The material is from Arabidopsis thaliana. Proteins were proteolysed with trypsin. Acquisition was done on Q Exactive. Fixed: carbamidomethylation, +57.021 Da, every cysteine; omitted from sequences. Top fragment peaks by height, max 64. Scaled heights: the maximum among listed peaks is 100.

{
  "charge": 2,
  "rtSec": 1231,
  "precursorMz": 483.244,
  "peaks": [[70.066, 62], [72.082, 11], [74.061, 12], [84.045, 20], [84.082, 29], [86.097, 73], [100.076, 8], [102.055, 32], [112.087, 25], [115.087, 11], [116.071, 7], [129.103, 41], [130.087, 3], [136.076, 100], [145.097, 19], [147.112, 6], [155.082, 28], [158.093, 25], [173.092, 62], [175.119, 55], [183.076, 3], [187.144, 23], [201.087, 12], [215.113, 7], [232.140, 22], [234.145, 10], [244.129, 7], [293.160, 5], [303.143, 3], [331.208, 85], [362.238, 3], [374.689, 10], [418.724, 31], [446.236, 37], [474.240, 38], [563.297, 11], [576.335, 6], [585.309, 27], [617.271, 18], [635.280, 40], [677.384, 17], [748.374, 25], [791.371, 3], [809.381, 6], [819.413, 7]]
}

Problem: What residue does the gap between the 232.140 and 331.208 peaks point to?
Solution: The interval measures 99.068 and matches valine (V), residue mass 99.068.

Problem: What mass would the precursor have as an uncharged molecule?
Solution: 964.473 Da, the result of (m/z minus 1.00728) times 2.

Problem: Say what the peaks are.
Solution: 175.119 = y1 +R; 232.140 = y2 +G; 331.208 = y3 +V; 446.236 = y4 +D; 418.724 = y7++ +AYR; 201.087 = b2 +EA; 635.280 = b5 +YRD; 791.371 = b7 +VG; 158.093 = y1-NH3; 215.113 = y2-NH3; 585.309 = y5-NH3; 293.160 = y5-NH3++; 748.374 = y6-NH3; 374.689 = y6-NH3++; 819.413 = y7-NH3; 183.076 = b2-H2O; 617.271 = b5-H2O; 102.055 = a1; 173.092 = a2; 474.240 = parent-H2O++; 72.082 = immonium V; 84.045 = immonium E-H2O; 112.087 = immonium R-NH3; 136.076 = immonium Y

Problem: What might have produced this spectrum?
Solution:
#1 EAYRDVGR (confidence 0.99)

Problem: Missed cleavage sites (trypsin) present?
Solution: Total missed: 1 (after R4).